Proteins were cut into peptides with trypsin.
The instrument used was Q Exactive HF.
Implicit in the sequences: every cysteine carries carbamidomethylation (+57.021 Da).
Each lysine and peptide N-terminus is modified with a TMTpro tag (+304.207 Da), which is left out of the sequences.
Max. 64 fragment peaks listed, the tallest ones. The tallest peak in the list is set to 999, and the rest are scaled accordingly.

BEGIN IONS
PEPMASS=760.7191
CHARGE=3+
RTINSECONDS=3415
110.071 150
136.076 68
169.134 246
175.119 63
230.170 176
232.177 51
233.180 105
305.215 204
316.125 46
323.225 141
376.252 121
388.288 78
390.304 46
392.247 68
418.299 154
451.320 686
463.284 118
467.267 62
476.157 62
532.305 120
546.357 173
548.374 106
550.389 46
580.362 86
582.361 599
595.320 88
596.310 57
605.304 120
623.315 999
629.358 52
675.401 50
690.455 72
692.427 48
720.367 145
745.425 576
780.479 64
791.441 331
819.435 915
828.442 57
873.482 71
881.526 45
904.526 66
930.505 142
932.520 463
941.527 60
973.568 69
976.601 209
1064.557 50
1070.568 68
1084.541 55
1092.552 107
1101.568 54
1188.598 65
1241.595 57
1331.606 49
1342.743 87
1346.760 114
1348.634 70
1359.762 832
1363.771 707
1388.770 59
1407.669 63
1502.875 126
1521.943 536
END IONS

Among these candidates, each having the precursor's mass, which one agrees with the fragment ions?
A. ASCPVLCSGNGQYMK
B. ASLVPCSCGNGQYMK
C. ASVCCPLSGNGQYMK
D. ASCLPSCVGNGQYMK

A - ASCPVLCSGNGQYMK. The b and y ion matches total 16 for A, 11 for B, 11 for C and 10 for D.

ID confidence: near certain, 99%
Peak labels: y1 451.320, y2 582.361, y3 745.425, y4 873.482, y5 930.505, y7 1101.568, y8 1188.598, y9 1348.634, b1 376.252, b2 463.284, b3 623.315, b4 720.367, b5 819.435, b6 932.520, b7 1092.552, b11 1407.669, y7-NH3 1084.541, y9-NH3 1331.606, b3-H2O 605.304, a3 595.320, a5 791.441, a6 904.526, a7 1064.557, internal-SGNG 316.125, Y immonium 136.076, cleaved tag 305.215